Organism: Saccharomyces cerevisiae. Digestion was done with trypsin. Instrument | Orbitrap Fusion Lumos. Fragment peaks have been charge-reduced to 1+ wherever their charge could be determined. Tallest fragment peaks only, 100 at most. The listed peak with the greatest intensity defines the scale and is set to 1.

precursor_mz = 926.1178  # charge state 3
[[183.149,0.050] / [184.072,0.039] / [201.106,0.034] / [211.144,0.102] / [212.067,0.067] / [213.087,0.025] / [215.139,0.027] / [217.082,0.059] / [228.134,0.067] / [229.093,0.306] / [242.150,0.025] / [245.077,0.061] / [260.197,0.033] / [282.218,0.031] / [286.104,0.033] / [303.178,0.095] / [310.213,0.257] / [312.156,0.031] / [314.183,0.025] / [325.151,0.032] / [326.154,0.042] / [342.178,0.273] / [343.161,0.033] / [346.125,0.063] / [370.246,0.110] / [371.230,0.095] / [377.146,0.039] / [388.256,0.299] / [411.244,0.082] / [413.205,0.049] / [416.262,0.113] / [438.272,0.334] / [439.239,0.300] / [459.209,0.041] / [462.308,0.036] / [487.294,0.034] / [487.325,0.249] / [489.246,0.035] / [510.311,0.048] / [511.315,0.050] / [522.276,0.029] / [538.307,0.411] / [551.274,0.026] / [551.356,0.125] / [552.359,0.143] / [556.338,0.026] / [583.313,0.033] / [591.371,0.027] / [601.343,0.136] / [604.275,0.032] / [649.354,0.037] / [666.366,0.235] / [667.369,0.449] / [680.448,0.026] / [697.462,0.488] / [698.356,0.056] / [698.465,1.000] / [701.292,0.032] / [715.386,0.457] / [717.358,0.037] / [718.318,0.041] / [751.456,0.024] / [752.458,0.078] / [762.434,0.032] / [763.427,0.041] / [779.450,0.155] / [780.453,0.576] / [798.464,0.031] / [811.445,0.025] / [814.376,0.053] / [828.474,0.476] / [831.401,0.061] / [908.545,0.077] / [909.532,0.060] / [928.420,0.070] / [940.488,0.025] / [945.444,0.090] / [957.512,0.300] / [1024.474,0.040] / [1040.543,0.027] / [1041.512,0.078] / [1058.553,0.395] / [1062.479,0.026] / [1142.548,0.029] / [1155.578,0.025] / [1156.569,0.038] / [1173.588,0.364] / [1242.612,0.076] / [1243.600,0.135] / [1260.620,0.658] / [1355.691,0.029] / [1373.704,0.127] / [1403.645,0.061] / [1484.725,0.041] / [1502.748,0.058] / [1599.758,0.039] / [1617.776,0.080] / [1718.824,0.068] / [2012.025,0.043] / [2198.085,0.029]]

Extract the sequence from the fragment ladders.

For precursor m/z 926.1178 and charge 3+: neutral mass 2775.332 Da.

Stepping through the y ions from the C-terminus, beginning from water plus a proton (19.018):
y2 303.178: +284.160 = maybe Q + R; order not shown
y3 416.262: +113.084 = L/I
y4 487.294: +71.032 = A
y5 601.343: +114.049 = N
y6 715.386: +114.043 = N
y7 828.474: +113.088 = L/I
y8 957.512: +129.038 = E
y9 1058.553: +101.041 = T
y10 1173.588: +115.035 = D
y11 1260.620: +87.032 = S
y12 1373.704: +113.084 = L/I
y13 1502.748: +129.044 = E
y14 1617.776: +115.028 = D
y15 1718.824: +101.048 = T
Last y ion to whole peptide (MH+): 1057.51 = a gap (residues unknown)

Here is the b series, read from the N-terminus and starting from a proton (1.007):
b2 229.093: +228.086 = maybe M + P, or N + N; order not shown
b3 342.178: +113.085 = L/I
b4 489.246: +147.068 = F
b6 718.318: +229.072 = maybe D + N; order not shown
b7 831.401: +113.083 = L/I
b8 945.444: +114.043 = N
b? 1403.645: +458.201 = a gap (residues unknown)

Across the two ladders, b 945.444 to the complement of y 1718.824: 113.08 = L/I

Sequence with mass gaps: [228.086 Da]LF[229.072 Da]LNLTDELSDTELNNAL[284.160 Da]. L stands for leucine or isoleucine, which have the same mass.

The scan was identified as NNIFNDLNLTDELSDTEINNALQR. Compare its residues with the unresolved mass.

228.086 = NN (calculated 228.086)
229.072 = ND (calculated 229.070)
284.160 = QR (calculated 284.160)
Peptide mass: 2775.331 Da (calculated).

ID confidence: 99%
Peak assignments: 1260.620 y11; 828.474 y7; 715.386 y6; 1058.553 y9; 1173.588 y10; 229.093 b2; 957.512 y8; 342.178 b3; 601.343 y5; 1243.600 y11-17; 1373.704 y12; 416.262 y3; 303.178 y2; 945.444 b8; 1617.776 y14; 1242.612 y11-18; 928.420 b8-17; 1718.824 y15; 212.067 b2-17; 228.134 int. NI; 346.125 int. TDE; 245.077 int. DE; 1403.645 b12; 831.401 b7; 217.082 int. TD; 1502.748 y13; 698.356 y6-17; 814.376 b7-17; 1484.725 y13-18; 459.209 int. LTDE; 718.318 b6; 377.146 int. FND; 1599.758 y14-18; 1156.569 y10-17; 489.246 b4; 487.294 y4; 343.161 int. NDL; 325.151 b3-17; 701.292 b6-17; 1355.691 y12-18; 1142.548 b10-17; 1040.543 y9-18; 215.139 int. LT; 811.445 y7-17; 314.183 a3; 940.488 y8-17; 242.150 int. LQ; 1155.578 y10-18